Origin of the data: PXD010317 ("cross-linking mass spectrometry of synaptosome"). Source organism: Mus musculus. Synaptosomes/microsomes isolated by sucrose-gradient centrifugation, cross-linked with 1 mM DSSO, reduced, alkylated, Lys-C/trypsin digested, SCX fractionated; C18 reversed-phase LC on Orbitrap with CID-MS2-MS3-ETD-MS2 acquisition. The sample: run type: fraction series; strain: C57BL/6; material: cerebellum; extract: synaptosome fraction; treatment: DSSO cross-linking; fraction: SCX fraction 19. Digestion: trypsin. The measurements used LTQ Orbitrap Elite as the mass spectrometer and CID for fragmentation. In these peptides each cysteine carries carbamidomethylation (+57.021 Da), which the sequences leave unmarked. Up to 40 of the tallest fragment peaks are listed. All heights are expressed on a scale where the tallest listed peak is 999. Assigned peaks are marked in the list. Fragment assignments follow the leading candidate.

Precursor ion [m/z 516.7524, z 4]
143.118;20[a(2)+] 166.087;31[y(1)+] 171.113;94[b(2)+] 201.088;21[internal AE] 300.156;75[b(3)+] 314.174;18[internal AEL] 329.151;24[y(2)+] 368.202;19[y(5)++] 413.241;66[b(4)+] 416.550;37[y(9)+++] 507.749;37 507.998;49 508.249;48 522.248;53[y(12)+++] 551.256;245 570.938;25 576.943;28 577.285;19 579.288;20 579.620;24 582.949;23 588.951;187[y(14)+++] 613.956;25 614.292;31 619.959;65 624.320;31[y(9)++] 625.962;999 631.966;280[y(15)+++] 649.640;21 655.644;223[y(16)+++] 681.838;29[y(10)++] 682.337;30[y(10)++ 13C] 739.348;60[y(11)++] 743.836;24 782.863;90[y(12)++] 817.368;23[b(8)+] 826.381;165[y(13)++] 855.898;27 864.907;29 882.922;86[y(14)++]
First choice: VAELSSDDFHLDRHLYF (0.99)
Mods: none; Elemental formula: C94H134N24O29; Theoretical neutral mass: 2062.9749 Da; Precursor error: +2.7 ppm; Intensity explained: 49%; Cleavages seen: 11 of 16; Source protein: Golgi apparatus protein 1 (Glg1, Q61543); Protein's organism: Mus musculus; Termini: one end was not made by the enzyme